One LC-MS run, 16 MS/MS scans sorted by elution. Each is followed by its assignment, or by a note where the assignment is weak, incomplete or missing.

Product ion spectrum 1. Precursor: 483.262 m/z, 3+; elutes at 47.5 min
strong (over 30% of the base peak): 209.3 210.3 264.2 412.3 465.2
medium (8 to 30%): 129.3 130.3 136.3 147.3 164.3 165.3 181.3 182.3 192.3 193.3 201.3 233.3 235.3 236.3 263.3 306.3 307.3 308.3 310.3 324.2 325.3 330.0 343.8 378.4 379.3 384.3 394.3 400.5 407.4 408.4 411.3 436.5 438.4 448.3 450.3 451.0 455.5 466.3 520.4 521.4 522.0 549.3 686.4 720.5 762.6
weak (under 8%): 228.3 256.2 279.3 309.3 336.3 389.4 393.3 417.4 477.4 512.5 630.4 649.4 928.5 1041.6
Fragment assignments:
m/z 465.2: b8++
m/z 325.3: y5++
m/z 521.4: b9++ or a5
m/z 343.8: b6++
m/z 407.4: y3
m/z 129.3: y1-H2O
m/z 181.3: b2-H2O
m/z 549.3: b5
m/z 147.3: y1
m/z 450.3: b4 or y7++
m/z 400.5: b7++
m/z 686.4: b6
m/z 310.3: y2
m/z 136.3: imm. Y
m/z 436.5: y11+++
m/z 762.6: y6
m/z 520.4: y4
m/z 1041.6: b9
m/z 417.4: y10+++
m/z 477.4: precursor-H2O+++
m/z 389.4: y3-H2O
m/z 928.5: b8
m/z 336.3: b3
m/z 512.5: b9-H2O++
m/z 649.4: y5
Proposed sequence: [+27.9949]-IGHNVHLELPYK [leaning]

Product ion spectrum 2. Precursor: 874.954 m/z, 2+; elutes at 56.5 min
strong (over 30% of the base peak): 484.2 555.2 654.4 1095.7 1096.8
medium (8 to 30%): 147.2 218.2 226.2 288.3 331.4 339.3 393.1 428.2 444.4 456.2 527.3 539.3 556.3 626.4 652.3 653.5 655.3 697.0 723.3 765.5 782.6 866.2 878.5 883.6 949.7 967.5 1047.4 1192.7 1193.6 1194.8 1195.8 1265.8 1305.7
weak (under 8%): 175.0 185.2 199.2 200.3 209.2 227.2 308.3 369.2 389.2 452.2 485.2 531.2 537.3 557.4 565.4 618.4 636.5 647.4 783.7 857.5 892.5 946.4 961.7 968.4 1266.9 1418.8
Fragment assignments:
m/z 1095.7: y10
m/z 555.2: b5
m/z 654.4: b6
m/z 484.2: b4
m/z 1096.8: y10 isotope
m/z 1194.8: y11
m/z 556.3: b5 isotope
m/z 967.5: b9
m/z 1192.7: b11
m/z 444.4: y4
m/z 218.2: y2
m/z 655.3: b6 isotope
m/z 1265.8: y12
m/z 653.5: b12++
m/z 1195.8: y11 isotope
m/z 456.2: a4
m/z 147.2: y1
m/z 527.3: a5
m/z 883.6: y8
m/z 331.4: y3
m/z 626.4: a6
m/z 866.2: precursor-H2O++
m/z 765.5: y7-NH3
m/z 723.3: a7
m/z 782.6: y7
m/z 1305.7: b12
m/z 1193.6: b11 isotope
m/z 1266.9: y12 isotope
m/z 1418.8: b13
m/z 968.4: b9 isotope
m/z 537.3: b5-H2O
m/z 485.2: b4 isotope
Proposed sequence: [+27.9949]-GTC[+57.0215]HAVPDTPQILLAK [leaning]

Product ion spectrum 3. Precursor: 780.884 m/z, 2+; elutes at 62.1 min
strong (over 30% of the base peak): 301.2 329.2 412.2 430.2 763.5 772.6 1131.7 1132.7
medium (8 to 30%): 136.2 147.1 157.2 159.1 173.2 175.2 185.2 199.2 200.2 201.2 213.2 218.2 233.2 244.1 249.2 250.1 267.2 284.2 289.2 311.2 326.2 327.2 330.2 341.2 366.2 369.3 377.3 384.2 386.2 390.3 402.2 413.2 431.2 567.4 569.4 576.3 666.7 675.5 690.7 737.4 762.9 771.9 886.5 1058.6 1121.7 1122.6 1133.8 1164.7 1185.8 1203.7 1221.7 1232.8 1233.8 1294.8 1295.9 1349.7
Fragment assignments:
m/z 1131.7: y11
m/z 1132.7: y11 isotope
m/z 329.2: b2
m/z 430.2: b3
m/z 412.2: b3-H2O
m/z 301.2: a2
m/z 390.3: y4
m/z 147.1: y1
m/z 402.2: a3
m/z 311.2: b2-H2O
m/z 431.2: b3 isotope
m/z 1232.8: y12
m/z 771.9: precursor-H2O++
m/z 1233.8: y12 isotope
m/z 218.2: y2
m/z 675.5: y7
m/z 576.3: y6
m/z 136.2: imm. Y
m/z 886.5: b7
m/z 413.2: b3-H2O isotope
m/z 289.2: y3
m/z 737.4: b6-H2O
m/z 201.2: y2-NH3
Proposed sequence: [+27.9949]-YHTPLDMVSVTAAK [fairly confident]
Mods: formylation on the N-terminus
Protein match: Nebulin (NEB, P20929)
Position in protein: 1625-1638

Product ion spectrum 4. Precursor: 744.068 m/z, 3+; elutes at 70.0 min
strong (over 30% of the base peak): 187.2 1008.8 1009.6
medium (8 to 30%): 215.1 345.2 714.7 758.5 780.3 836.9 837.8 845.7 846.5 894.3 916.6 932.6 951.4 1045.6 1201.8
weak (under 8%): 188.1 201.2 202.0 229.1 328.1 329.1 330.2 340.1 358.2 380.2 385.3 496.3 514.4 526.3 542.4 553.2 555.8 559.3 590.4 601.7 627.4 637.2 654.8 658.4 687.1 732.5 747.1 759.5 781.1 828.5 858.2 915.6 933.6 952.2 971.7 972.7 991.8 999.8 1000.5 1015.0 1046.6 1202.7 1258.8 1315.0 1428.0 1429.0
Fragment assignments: none made
Proposed sequence: unassigned

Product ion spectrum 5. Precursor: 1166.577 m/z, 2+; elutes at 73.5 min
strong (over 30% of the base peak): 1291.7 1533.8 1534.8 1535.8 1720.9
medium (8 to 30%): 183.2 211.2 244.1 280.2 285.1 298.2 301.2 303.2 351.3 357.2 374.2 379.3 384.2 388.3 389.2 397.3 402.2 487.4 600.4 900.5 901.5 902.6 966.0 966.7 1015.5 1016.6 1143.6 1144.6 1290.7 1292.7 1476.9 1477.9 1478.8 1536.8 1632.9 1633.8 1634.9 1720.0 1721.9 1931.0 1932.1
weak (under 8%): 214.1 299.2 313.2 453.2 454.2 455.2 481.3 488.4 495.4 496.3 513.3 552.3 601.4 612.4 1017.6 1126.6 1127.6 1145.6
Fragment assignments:
m/z 1534.8: y14
m/z 1535.8: y14 isotope
m/z 1291.7: y12
m/z 1720.9: y16
m/z 388.3: y4
m/z 1721.9: y16 isotope
m/z 901.5: y9
m/z 1477.9: y13
m/z 966.0: y18++
m/z 487.4: y5
m/z 1633.8: y15
m/z 1144.6: y11
m/z 1292.7: y12 isotope
m/z 1016.6: y10
m/z 1931.0: y18
m/z 1932.1: y18 isotope
m/z 303.2: a4
m/z 402.2: b5
m/z 384.2: b5-H2O
m/z 600.4: y6
m/z 1634.9: y15 isotope
m/z 1478.8: y13 isotope
m/z 244.1: b3 or y2
m/z 301.2: y3
m/z 374.2: a5
m/z 389.2: y4 isotope
m/z 902.6: y9 isotope
m/z 1127.6: y11-NH3
m/z 313.2: b4-H2O
m/z 612.4: b7
m/z 1126.6: y11-H2O
m/z 488.4: y5 isotope
m/z 1017.6: y10 isotope
m/z 1145.6: y11 isotope
m/z 481.3: b6-H2O
Proposed sequence: VSGSAPISVGWFQDGN[+0.9840]EIVSGPK [tentative] / VSGSAPISVGWFQ[+0.9840]DGNEIVSGPK [tentative]
Protein match: Titin (TTN, Q8WZ42)
Position in protein: 7691-7713

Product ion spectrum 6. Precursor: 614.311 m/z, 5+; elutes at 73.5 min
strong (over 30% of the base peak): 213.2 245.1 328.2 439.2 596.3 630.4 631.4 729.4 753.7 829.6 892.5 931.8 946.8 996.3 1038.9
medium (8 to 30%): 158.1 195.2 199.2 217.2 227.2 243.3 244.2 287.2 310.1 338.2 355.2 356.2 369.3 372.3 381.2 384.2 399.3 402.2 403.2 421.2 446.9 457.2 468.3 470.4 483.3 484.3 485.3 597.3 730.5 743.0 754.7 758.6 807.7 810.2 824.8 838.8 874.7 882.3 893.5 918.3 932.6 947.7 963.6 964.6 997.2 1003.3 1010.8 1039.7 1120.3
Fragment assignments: none made
Proposed sequence: unknown

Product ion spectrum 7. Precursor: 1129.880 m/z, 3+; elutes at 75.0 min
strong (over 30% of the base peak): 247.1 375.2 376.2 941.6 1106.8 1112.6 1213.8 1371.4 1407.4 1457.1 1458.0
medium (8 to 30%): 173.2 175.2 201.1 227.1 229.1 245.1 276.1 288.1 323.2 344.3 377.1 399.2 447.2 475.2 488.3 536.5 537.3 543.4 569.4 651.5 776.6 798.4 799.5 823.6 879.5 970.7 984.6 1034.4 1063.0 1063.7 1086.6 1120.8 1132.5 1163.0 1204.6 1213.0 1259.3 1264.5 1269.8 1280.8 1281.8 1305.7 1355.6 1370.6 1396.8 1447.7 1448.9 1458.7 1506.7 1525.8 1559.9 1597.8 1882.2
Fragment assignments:
m/z 376.2: b3
m/z 1106.8: y20++
m/z 247.1: b2
m/z 1213.8: y22++
m/z 941.6: y17++
m/z 1371.4: y25++
m/z 1457.1: y27++
m/z 375.2: y3
m/z 1163.0: y21++
m/z 377.1: b3 isotope
m/z 1063.0: y19++
m/z 1506.7: b14
m/z 229.1: b2-H2O
m/z 651.5: y5
m/z 488.3: y4
m/z 447.2: a4
m/z 1204.6: y22-H2O++
m/z 276.1: y2
m/z 1396.8: y13
m/z 475.2: b4
m/z 1264.5: y12-NH3
Proposed sequence: MDEVTADSITLSWGPPKYDGGSSINN[+0.9840]YIVEK [doubtful] / MDEVTADSITLSWGPPKYDGGSSIN[+0.9840]NYIVEK [doubtful]

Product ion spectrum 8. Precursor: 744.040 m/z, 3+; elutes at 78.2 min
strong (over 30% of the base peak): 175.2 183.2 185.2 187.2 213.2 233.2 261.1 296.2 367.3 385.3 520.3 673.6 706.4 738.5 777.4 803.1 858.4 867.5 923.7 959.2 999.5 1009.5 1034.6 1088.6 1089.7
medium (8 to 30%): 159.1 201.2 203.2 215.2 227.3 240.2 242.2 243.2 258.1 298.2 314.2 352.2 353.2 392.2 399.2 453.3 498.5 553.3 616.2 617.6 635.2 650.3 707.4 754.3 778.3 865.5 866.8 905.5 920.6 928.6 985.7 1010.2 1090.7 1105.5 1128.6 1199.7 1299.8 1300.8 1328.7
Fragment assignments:
m/z 777.4: y7
m/z 367.3: b4-H2O
m/z 923.7: y16++
m/z 959.2: y17++
m/z 296.2: b3-H2O
m/z 385.3: b4
m/z 706.4: y6
m/z 867.5: b8
m/z 673.6: y18+++ or y12-H2O++
m/z 1034.6: y9
m/z 520.3: y4
m/z 213.2: b2
m/z 803.1: y14++
m/z 175.2: y1
m/z 1009.5: y18++
m/z 185.2: a2
m/z 905.5: y8
m/z 453.3: y8++
m/z 920.6: b17++
m/z 314.2: b3
m/z 635.2: y5
m/z 498.5: b5
m/z 1105.5: y10
m/z 778.3: y7 isotope
m/z 616.2: y16+++
m/z 707.4: y6 isotope
m/z 617.6: y11++
m/z 553.3: y10++
Proposed sequence: [+27.9949]-LATALQKLEEAEKAADESER [fairly confident]
Mods: formylation on the N-terminus

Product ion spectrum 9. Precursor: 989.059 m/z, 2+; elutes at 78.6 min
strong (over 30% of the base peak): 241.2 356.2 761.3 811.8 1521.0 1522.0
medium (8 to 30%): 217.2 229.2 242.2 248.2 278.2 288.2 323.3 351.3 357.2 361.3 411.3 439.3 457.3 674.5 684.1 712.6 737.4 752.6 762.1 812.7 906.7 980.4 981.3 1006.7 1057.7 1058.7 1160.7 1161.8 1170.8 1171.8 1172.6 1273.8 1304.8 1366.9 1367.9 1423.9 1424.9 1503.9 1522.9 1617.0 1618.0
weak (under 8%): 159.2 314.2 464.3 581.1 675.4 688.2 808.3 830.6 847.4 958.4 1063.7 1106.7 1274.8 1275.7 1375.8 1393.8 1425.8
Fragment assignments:
m/z 761.3: y14++
m/z 1522.0: y14 isotope
m/z 1521.0: y14
m/z 356.2: b3
m/z 811.8: y15++
m/z 241.2: b2
m/z 980.4: precursor-H2O++
m/z 248.2: y2
m/z 1423.9: y13
m/z 1424.9: y13 isotope
m/z 457.3: b4
m/z 684.1: y12++
m/z 1366.9: y12
m/z 1170.8: y10
m/z 1367.9: y12 isotope
m/z 361.3: y3
m/z 1057.7: y9
m/z 439.3: b4-H2O
m/z 1618.0: b15 isotope
m/z 1617.0: b15
m/z 357.2: b3 isotope
m/z 674.5: y6
m/z 1171.8: y10 isotope
m/z 712.6: y13++
m/z 1503.9: y14-NH3
m/z 830.6: y7
Proposed sequence: [+27.9949]-VLDTPGPVLNLRPTDITK [fairly confident]
Mods: formylation on the N-terminus
Protein match: Titin (TTN, Q8WZ42)
Position in protein: 21791-21808

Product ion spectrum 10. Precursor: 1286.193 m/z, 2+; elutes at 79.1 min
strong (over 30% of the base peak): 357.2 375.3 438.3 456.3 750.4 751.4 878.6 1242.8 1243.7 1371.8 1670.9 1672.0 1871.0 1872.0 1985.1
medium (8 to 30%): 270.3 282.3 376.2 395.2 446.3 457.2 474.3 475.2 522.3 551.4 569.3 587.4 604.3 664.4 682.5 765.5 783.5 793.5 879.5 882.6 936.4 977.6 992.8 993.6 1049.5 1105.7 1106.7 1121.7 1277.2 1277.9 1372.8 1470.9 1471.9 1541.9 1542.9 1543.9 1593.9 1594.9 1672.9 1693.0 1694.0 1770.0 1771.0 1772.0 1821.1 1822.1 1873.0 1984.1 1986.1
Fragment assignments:
m/z 750.4: y6
m/z 456.3: b5-H2O
m/z 1872.0: y16
m/z 751.4: y6 isotope
m/z 878.6: y7
m/z 357.2: b4-H2O
m/z 1242.8: y22++
m/z 1985.1: y17
m/z 375.3: y3 or b4
m/z 1243.7: y10
m/z 569.3: b6-H2O
m/z 1542.9: y13
m/z 587.4: b6
m/z 1822.1: b17
m/z 474.3: b5
m/z 1277.2: precursor-H2O++
m/z 1771.0: y15
m/z 1372.8: y11
m/z 1694.0: b16
m/z 879.5: y7 isotope
m/z 1106.7: y9
m/z 522.3: y4
m/z 270.3: b3-H2O
m/z 457.2: b5-H2O isotope
m/z 882.6: b9-H2O
m/z 977.6: y8
m/z 1873.0: y16 isotope
m/z 783.5: b8-H2O
m/z 1986.1: y17 isotope
m/z 1543.9: y13 isotope
m/z 682.5: b7-H2O
m/z 1594.9: b15
m/z 446.3: a5
m/z 1772.0: y15 isotope
Proposed sequence: SSISVILTVEAVEHQ[+0.9840]VKPMFVEK [leaning] / SSISVILTVEAVEHQVKPMFVEK with an M+1 precursor [doubtful]
Protein match: Titin (TTN, Q8WZ42)
Position in protein: 1539-1561

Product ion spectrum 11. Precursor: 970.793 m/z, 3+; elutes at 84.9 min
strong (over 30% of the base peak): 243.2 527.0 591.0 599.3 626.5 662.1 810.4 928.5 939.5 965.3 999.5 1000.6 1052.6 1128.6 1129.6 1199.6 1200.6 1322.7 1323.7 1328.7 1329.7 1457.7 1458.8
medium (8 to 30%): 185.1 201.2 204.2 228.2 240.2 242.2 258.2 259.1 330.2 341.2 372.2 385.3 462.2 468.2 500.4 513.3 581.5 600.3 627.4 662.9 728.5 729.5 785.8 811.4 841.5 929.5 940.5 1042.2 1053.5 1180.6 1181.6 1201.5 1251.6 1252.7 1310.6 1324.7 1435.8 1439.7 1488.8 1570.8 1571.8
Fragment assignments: none made
Proposed sequence: no confident match

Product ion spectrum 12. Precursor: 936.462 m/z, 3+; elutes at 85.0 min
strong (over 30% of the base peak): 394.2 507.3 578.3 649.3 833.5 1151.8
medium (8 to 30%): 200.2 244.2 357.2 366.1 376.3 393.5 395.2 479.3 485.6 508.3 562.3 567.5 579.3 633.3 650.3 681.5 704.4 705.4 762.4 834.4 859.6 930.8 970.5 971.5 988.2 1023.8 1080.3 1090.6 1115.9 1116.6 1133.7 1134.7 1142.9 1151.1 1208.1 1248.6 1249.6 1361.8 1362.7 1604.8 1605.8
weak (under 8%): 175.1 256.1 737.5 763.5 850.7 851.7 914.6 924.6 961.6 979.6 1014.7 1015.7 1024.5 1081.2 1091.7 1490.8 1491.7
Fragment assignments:
m/z 394.2: b3
m/z 507.3: b4
m/z 578.3: b5
m/z 649.3: b6
m/z 833.5: y8 or b8
m/z 970.5: y9
m/z 1248.6: y11
m/z 1133.7: y10
m/z 704.4: y7
m/z 1023.8: y18++
m/z 1151.1: y21++
m/z 1115.9: y20++
m/z 395.2: b3 isotope
m/z 1080.3: y19++
m/z 562.3: y5
m/z 508.3: b4 isotope
m/z 650.3: b6 isotope
m/z 1604.8: y14
m/z 633.3: y6
m/z 1134.7: y10 isotope
m/z 1249.6: y11 isotope
m/z 376.3: y3
m/z 705.4: y7 isotope
m/z 988.2: y17++ or b17++
m/z 1361.8: y12
m/z 971.5: y9 isotope
m/z 1090.6: b10
m/z 762.4: b7
m/z 579.3: b5 isotope
m/z 567.5: y10++ or y15-H2O+++
m/z 479.3: a4
m/z 1605.8: y14 isotope
m/z 859.6: y15++
m/z 1116.6: y10-NH3
m/z 930.8: precursor-H2O+++
m/z 681.5: y12++
m/z 244.2: y2-H2O
m/z 961.6: b9
m/z 1014.7: y18-H2O++
m/z 1490.8: y13
m/z 175.1: y1
m/z 763.5: b7 isotope
m/z 1091.7: b10 isotope
m/z 1491.7: y13 isotope
Proposed sequence: [+27.9949]-VEHIAALAQELNELDYHEAASVNSR [fairly confident]
Mods: formylation on the N-terminus
Protein match: Alpha-actinin-3 (ACTN3, Q08043)
Position in protein: 465-489

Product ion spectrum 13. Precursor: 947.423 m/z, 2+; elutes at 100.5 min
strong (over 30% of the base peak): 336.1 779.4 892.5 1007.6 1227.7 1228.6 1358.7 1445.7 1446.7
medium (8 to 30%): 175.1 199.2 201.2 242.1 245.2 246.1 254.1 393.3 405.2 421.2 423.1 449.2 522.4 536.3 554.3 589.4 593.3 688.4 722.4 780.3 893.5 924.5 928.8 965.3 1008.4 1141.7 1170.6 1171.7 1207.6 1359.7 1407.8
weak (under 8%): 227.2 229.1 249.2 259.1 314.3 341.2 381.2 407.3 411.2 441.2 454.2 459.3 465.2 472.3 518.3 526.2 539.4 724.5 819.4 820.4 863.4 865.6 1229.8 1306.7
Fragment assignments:
m/z 1227.7: y11
m/z 1445.7: y13
m/z 1446.7: y13 isotope
m/z 779.4: y7
m/z 1358.7: y12
m/z 1228.6: y11 isotope
m/z 1007.6: y9
m/z 336.1: b3
m/z 892.5: y8
m/z 1170.6: y10
m/z 421.2: a4
m/z 593.3: y5
m/z 1359.7: y12 isotope
m/z 175.1: y1
m/z 536.3: b5
m/z 780.3: y7 isotope
m/z 393.3: y3
m/z 1008.4: y9 isotope
m/z 893.5: y8 isotope
m/z 1171.7: y10 isotope
m/z 522.4: y4
m/z 449.2: b4
m/z 722.4: y6
m/z 229.1: y2-NH3
m/z 518.3: b5-H2O
m/z 724.5: b7
Proposed sequence: AC[+47.9847]LISMGYDLGEAEFAR [fairly confident]
Mods: trioxidation on C2
Protein match: Alpha-actinin-2 (ACTN2, P35609)
Position in protein: 780-796

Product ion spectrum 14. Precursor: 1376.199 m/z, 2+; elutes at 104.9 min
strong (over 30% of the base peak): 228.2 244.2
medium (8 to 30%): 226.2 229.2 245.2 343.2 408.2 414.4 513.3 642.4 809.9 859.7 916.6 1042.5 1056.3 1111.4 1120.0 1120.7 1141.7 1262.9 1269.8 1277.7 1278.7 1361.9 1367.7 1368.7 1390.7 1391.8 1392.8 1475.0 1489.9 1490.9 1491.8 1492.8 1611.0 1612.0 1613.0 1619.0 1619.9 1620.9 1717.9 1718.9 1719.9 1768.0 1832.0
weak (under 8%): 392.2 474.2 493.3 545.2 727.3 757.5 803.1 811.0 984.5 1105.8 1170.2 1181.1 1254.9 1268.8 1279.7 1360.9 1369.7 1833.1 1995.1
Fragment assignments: none made
Proposed sequence: no confident match

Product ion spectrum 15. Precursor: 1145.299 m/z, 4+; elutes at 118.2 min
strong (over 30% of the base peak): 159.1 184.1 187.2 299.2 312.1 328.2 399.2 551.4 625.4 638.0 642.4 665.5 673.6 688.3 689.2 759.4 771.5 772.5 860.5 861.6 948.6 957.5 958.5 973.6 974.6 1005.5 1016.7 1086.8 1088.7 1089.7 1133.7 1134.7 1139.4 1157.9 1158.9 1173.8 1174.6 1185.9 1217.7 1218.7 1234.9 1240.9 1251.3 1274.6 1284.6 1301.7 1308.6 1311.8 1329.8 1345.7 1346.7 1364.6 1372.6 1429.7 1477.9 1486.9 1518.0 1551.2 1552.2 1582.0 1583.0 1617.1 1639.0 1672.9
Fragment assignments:
m/z 1173.8: y10
m/z 860.5: y7
m/z 771.5: b7
m/z 1345.7: b12
m/z 1217.7: b10
m/z 1088.7: b9
m/z 957.5: b8
m/z 638.0: b11++
m/z 1346.7: b12 isotope
m/z 861.6: y7 isotope
m/z 159.1: imm. W
m/z 973.6: y8
m/z 1218.7: b10 isotope
m/z 299.2: b3
m/z 1308.6: y22++
m/z 1301.7: y11
m/z 1582.0: b27++
m/z 673.6: b12++
m/z 1372.6: y23++
m/z 1086.8: y9
m/z 1174.6: y10 isotope
m/z 759.4: y6
m/z 1089.7: b9 isotope
m/z 772.5: b7 isotope
m/z 974.6: y8 isotope
m/z 1234.9: b21++
m/z 1274.6: b11
m/z 551.4: y4
m/z 1672.9: y14
m/z 1551.2: y26++
Proposed sequence: RAAPFNNWMEGAMEDLQDMFIVHSIEEIQSLITAHEQFK with an M+2 precursor [tentative] / RAAPFNNWMEGAMEDLQ[+0.9840]DMFIVHSIEEIQSLITAHEQFK with an M+1 precursor [doubtful] / RAAPFNN[+0.9840]WMEGAMEDLQDMFIVHSIEEIQSLITAHEQFK with an M+1 precursor [doubtful]
Protein match: Alpha-actinin-2 (ACTN2, P35609)
Position in protein: 524-562

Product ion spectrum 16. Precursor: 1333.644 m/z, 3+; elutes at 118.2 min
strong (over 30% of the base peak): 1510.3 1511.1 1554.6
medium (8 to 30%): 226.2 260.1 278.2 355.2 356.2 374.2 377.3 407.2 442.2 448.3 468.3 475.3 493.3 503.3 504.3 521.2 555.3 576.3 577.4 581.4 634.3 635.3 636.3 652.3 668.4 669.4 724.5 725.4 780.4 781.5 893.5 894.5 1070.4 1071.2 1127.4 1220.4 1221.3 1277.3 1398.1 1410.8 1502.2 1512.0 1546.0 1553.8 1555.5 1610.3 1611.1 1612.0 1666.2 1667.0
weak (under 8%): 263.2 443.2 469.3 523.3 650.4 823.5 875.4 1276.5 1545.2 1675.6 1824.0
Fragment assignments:
m/z 1510.3: y27++
m/z 503.3: b4-H2O
m/z 356.2: b3-H2O
m/z 1220.4: y22++
m/z 374.2: b3
m/z 724.5: y6
m/z 1127.4: y20++
m/z 894.5: y8
m/z 260.1: y2-H2O
m/z 278.2: y2
m/z 652.3: b5
m/z 521.2: b4
m/z 448.3: y4
m/z 634.3: b5-H2O
m/z 780.4: b6
m/z 1070.4: y19++
m/z 504.3: b4-H2O isotope
m/z 577.4: y5
m/z 493.3: a4
m/z 1398.1: y25++
m/z 893.5: b7
m/z 1610.3: y29++
m/z 725.4: y6 isotope
m/z 377.3: y3
m/z 1824.0: y16
m/z 1276.5: y23++
m/z 823.5: y7
m/z 875.4: b7-H2O
Proposed sequence: EEDFMQLSPQELISVISNDSLN[+0.9840]VEKEEAVFEAVMK [tentative] / EEDFMQLSPQELISVISN[+0.9840]DSLNVEKEEAVFEAVMK [doubtful]

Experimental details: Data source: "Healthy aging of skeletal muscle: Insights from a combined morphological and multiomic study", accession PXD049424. Organism(s): Homo sapiens. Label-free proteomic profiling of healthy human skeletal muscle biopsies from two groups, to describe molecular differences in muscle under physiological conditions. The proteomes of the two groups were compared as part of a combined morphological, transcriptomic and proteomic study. Recorded for this sample: material: skeletal muscle biopsy; clinical group: healthy (no neuromuscular disorder); extract: whole tissue protein lysate, tryptic digest. Proteolytic enzyme: trypsin. Instrument: Orbitrap Fusion Lumos, HCD. Fragment tolerance: 0.5 m/z.